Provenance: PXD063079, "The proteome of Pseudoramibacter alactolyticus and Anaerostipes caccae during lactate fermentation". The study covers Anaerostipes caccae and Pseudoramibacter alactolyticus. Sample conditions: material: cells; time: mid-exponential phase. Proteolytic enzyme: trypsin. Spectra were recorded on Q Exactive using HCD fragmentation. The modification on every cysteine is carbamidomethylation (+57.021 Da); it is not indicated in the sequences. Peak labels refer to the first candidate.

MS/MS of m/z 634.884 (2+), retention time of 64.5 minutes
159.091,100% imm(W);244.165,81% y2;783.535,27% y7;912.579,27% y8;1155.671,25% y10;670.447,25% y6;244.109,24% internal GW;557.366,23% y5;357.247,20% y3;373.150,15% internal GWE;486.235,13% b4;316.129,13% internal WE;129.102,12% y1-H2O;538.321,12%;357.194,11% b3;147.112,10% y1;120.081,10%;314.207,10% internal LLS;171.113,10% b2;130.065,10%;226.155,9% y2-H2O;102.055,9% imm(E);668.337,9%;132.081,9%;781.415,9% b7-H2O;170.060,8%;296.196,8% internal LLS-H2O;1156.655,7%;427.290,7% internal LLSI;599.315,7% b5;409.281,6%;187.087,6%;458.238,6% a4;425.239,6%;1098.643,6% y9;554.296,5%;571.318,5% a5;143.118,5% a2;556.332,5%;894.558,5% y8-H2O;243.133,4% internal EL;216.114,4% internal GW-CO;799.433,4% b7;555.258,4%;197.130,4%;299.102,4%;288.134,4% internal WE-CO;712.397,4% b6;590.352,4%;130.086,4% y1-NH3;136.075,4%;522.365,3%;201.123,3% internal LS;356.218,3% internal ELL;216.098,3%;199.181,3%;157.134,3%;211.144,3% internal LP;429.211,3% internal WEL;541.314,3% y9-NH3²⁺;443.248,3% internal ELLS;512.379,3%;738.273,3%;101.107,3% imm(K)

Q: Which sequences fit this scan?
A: IGWELLSILPK
Reliability: very high

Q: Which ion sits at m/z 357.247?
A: m/z: 357.247 | Ion: y3 | Description: the last 3 residues (LPK), charge 1+